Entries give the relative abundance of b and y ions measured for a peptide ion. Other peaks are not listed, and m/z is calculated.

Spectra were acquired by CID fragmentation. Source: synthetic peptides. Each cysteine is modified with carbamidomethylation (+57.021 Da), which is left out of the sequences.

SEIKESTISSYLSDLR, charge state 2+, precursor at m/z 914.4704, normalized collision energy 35
(288.203;287) <y2>
(330.166;42) <b3>
(403.230;23) <y3>
(458.261;57) <b4>
(470.740;7) <y8^2>
(488.253;14) <b9^2>
(490.262;106) <y4>
(527.282;21) <y9^2>
(587.304;271) <b5>
(603.346;166) <y5>
(613.301;26) <b11^2>
(621.322;19) <y11^2>
(674.336;121) <b6>
(713.359;21) <b13^2>
(749.891;484) <y13^2>
(766.409;239) <y6>
(770.872;33) <b14^2>
(775.383;145) <b7>
(806.433;884) <y14^2>
(827.415;43) <b15^2>
(853.441;359) <y7>
(888.467;309) <b8>
(940.473;999) <y8>
(975.499;117) <b9>
(1053.557;486) <y9>
(1062.531;46) <b10>
(1154.605;397) <y10>
(1225.595;91) <b11>
(1241.637;867) <y11>
(1338.679;131) <b12>
(1370.680;778) <y12>
(1425.711;33) <b13>
(1498.775;113) <y13>
(1540.738;558) <b14>
(1611.859;14) <y14>
(1653.822;50) <b15>
(1740.901;6) <y15>

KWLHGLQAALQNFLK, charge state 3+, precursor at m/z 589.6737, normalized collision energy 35
(204.136;7) <y3^2>
(260.197;58) <y2>
(261.158;21) <y4^2>
(283.166;23) <b4^2>
(311.677;33) <b5^2>
(315.182;7) <b2>
(325.187;15) <y5^2>
(368.219;169) <b6^2>
(381.729;91) <y6^2>
(407.265;52) <y3>
(417.248;46) <y7^2>
(428.266;57) <b3>
(432.248;336) <b7^2>
(452.766;95) <y8^2>
(467.767;710) <b8^2>
(503.285;999) <b9^2>
(516.795;96) <y9^2>
(521.308;224) <y4>
(559.827;520) <b10^2>
(565.325;213) <b4>
(573.338;73) <y10^2>
(601.848;17) <y11^2>
(622.346;41) <b5>
(623.856;203) <b11^2>
(649.367;499) <y5>
(670.378;264) <y12^2>
(680.878;101) <b12^2>
(726.920;72) <y13^2>
(735.430;223) <b6>
(754.412;203) <b13^2>
(762.451;724) <y6>
(810.954;484) <b14^2>
(819.959;658) <y14^2>
(833.488;482) <y7>
(863.489;76) <b7>
(904.525;571) <y8>
(934.526;66) <b8>
(1005.563;61) <b9>
(1032.584;86) <y9>
(1118.647;12) <b10>
(1202.689;24) <y11>

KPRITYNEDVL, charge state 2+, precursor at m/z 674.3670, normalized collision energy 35
(226.155;10) <b2>
(231.170;12) <y2>
(346.197;3) <y3>
(380.229;1) <b6^2>
(382.256;9) <b3>
(437.251;10) <b7^2>
(475.240;4) <y4>
(495.340;40) <b4>
(501.772;73) <b8^2>
(559.285;783) <b9^2>
(561.793;1) <y9^2>
(589.283;8) <y5>
(596.388;19) <b5>
(608.820;999) <b10^2>
(610.320;26) <y10^2>
(752.346;5) <y6>
(759.451;35) <b6>
(853.394;3) <y7>
(873.494;25) <b7>
(966.478;4) <y8>
(1002.537;28) <b8>
(1117.564;47) <b9>
(1122.579;18) <y9>
(1216.632;9) <b10>
(1219.632;22) <y10>

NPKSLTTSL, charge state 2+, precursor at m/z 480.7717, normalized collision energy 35
(212.103;34) <b2>
(214.119;4) <b4^2>
(219.134;498) <y2>
(320.182;205) <y3>
(321.184;66) <b6^2>
(340.198;88) <b3>
(371.708;135) <b7^2>
(375.224;242) <y7^2>
(415.224;999) <b8^2>
(421.229;357) <y4>
(427.230;101) <b4>
(534.313;38) <y5>
(540.314;333) <b5>
(621.345;87) <y6>
(641.362;298) <b6>
(742.409;569) <b7>
(749.440;104) <y7>
(829.441;412) <b8>
(846.493;13) <y8>

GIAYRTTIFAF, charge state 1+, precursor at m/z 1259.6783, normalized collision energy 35
(384.192;7) <y3>
(405.213;18) <b4>
(497.276;7) <y4>
(561.314;234) <b5>
(662.362;87) <b6>
(699.371;6) <y6>
(763.410;70) <b7>
(855.472;97) <y7>
(876.494;135) <b8>
(1018.536;148) <y8>
(1023.562;326) <b9>
(1089.573;104) <y9>
(1094.599;999) <b10>
(1202.657;20) <y10>

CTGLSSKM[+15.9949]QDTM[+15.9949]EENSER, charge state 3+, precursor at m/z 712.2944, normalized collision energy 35
(253.122;1) <y4^2>
(262.086;99) <b2>
(304.162;11) <y2>
(317.643;3) <y5^2>
(319.107;121) <b3>
(382.164;5) <y6^2>
(391.194;45) <y3>
(432.191;106) <b4>
(455.682;32) <y7^2>
(505.226;114) <b9^2>
(505.237;114) <y4>
(506.206;103) <y8^2>
(519.223;49) <b5>
(562.739;67) <b10^2>
(563.719;40) <y9^2>
(606.255;25) <b6>
(613.263;53) <b11^2>
(627.749;25) <y10^2>
(634.279;114) <y5>
(686.781;73) <b12^2>
(701.266;206) <y11^2>
(734.350;31) <b7>
(751.302;59) <b13^2>
(763.322;181) <y6>
(765.314;82) <y12^2>
(808.830;259) <y13^2>
(815.823;52) <b14^2>
(852.346;928) <y14^2>
(872.845;29) <b15^2>
(881.386;14) <b8>
(910.357;136) <y7>
(937.399;999) <y16^2>
(980.882;16) <b17^2>
(1009.444;18) <b9>
(1011.405;97) <y8>
(1124.471;33) <b10>
(1126.432;44) <y9>
(1225.519;17) <b11>
(1254.490;8) <y10>
(1372.554;1) <b12>
(1401.526;4) <y11>
(1501.597;1) <b13>
(1529.621;4) <y12>

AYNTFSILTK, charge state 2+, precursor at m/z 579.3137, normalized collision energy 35
(235.108;220) <b2>
(248.160;84) <y2>
(281.184;3) <y5^2>
(349.151;91) <b3>
(361.245;135) <y3>
(405.242;44) <y7^2>
(450.198;232) <b4>
(462.263;93) <y8^2>
(474.329;123) <y4>
(543.795;91) <y9^2>
(561.361;819) <y5>
(597.267;131) <b5>
(684.299;58) <b6>
(708.429;533) <y6>
(797.383;37) <b7>
(809.477;425) <y7>
(910.467;66) <b8>
(923.520;999) <y8>
(1011.515;84) <b9>
(1086.583;6) <y9>

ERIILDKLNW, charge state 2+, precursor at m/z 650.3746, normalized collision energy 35
(205.097;65) <y1>
(286.151;126) <b2>
(313.205;25) <b5^2>
(319.140;239) <y2>
(338.177;17) <y5^2>
(399.235;61) <b3>
(432.224;47) <y3>
(434.766;59) <b7^2>
(451.261;10) <y7^2>
(491.308;269) <b8^2>
(512.319;463) <b4>
(548.330;623) <b9^2>
(560.319;438) <y4>
(585.853;828) <y9^2>
(625.403;596) <b5>
(675.346;203) <y5>
(740.430;999) <b6>
(788.430;81) <y6>
(868.525;483) <b7>
(901.514;71) <y7>
(981.609;710) <b8>
(1014.598;75) <y8>
(1095.652;73) <b9>

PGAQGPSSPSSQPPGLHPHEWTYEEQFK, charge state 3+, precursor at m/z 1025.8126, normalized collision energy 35
(294.181;6) <y2>
(354.177;59) <b4>
(411.199;18) <b5>
(422.198;35) <y6^2>
(422.240;35) <y3>
(508.251;12) <b6>
(551.282;57) <y4>
(565.761;5) <y8^2>
(595.283;28) <b7>
(630.283;13) <y9^2>
(680.325;28) <y5>
(682.315;48) <b8>
(698.812;11) <y10^2>
(747.338;119) <y11^2>
(779.368;18) <b9>
(791.884;181) <b17^2>
(815.868;34) <y12^2>
(840.410;16) <b18^2>
(843.388;85) <y6>
(866.400;28) <b10>
(872.410;14) <y13^2>
(908.940;74) <b19^2>
(944.436;74) <y7>
(949.447;101) <y15^2>
(953.432;26) <b11>
(973.461;95) <b20^2>
(997.973;999) <y16^2>
(1066.501;46) <b21^2>
(1081.491;178) <b12>
(1105.519;73) <y18^2>
(1117.025;11) <b22^2>
(1130.515;102) <y8>
(1149.035;6) <y19^2>
(1178.544;18) <b13>
(1198.556;438) <b23^2>
(1259.558;79) <y9>
(1263.078;43) <b24^2>
(1275.596;18) <b14>
(1333.120;515) <y23^2>
(1391.628;95) <b26^2>
(1396.617;42) <y10>
(1445.702;78) <b16>
(1465.162;17) <b27^2>
(1489.689;13) <y27^2>
(1493.670;338) <y11>
(1582.761;67) <b17>
(1630.729;26) <y12>
(1743.812;5) <y13>
(1800.834;10) <y14>
(1816.873;2) <b19>
(1897.887;12) <y15>
(1994.940;26) <y16>